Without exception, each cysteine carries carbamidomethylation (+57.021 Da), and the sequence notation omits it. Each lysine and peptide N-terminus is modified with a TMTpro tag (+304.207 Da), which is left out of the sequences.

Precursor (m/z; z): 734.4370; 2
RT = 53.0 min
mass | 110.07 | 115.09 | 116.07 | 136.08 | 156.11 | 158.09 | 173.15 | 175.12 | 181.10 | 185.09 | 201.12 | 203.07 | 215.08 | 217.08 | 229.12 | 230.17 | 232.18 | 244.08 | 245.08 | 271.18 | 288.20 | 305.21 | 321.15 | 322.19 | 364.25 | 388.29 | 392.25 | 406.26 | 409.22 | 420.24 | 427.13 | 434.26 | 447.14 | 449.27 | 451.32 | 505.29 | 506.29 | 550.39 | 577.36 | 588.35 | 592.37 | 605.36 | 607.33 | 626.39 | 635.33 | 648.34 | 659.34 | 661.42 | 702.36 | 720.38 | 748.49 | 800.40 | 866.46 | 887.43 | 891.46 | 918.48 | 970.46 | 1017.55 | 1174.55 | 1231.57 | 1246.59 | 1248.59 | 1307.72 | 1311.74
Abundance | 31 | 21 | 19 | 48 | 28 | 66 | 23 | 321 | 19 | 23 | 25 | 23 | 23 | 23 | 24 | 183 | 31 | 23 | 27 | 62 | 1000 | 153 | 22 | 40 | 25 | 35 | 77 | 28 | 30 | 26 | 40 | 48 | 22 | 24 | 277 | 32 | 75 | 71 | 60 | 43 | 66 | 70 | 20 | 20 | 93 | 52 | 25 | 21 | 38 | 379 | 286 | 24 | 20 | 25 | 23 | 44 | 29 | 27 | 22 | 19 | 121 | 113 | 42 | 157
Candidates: {"SGGVDPTVK": 0.99}
Formula: C52[13C]14H112N12[15N]4O20
Matched intensity: 32%
Bonds covered: 7 of 8
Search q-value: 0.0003
Measured neutral mass: 1466.859 Da
Order not shown by the fragments: P6-T7
Fragment annotation: 451.32 is y1, 550.39 is y2, 748.49 is y4, 392.25 is b1, 449.27 is b2, 506.29 is b3, 605.36 is b4, 720.38 is b5, 918.48 is b7, 1017.55 is b8, 364.25 is a1, 577.36 is a4, 305.21 is whole tag

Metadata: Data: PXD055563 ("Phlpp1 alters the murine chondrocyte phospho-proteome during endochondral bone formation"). The sample was sourced from Mus musculus. Sample conditions: material: chondrocytes; extract: total protein (unenriched); fraction: 03. Proteolysis was carried out with trypsin. Acquisition was done on Orbitrap Fusion Lumos.